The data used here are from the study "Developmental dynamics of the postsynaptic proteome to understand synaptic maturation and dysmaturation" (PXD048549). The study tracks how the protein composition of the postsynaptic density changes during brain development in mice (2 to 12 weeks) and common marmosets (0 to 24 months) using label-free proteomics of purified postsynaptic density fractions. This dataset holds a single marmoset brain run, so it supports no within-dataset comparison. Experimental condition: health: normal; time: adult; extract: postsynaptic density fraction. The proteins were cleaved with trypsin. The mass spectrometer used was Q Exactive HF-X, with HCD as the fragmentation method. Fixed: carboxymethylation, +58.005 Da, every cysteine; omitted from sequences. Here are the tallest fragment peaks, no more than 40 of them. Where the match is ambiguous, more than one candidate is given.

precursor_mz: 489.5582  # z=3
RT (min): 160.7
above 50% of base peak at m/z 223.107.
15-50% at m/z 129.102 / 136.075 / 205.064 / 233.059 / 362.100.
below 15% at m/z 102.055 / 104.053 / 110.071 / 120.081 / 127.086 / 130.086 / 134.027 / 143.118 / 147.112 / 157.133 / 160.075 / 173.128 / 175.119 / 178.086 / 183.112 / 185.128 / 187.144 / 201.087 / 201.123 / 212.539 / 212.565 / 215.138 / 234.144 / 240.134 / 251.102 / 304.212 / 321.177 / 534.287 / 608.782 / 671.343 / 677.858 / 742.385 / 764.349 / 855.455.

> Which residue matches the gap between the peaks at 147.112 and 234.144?
The gap comes to 87.032. The residue that fits is serine (S), residue mass 87.032.

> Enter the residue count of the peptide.
Number of residues: 13.

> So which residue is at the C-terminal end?
K = lysine.

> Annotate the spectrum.
147.112 -> y1, 234.144 -> y2, 321.177 -> y3, 534.287 -> y5, 671.343 -> y6, 742.385 -> y7, 855.455 -> y8, 608.782 -> y11++, 251.102 -> b2, 129.102 -> y1-H2O, 130.086 -> y1-NH3, 223.107 -> a2, 157.133 -> internal-IA-CO, 185.128 -> internal-IA, 201.087 -> internal-AE, 205.064 -> internal-CA-CO, 233.059 -> internal-CA, 362.100 -> internal-CAE, 102.055 -> E immonium, 110.071 -> H immonium, 136.075 -> Y immonium

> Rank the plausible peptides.
SYCAEIAHNVSSK
Probability: 99%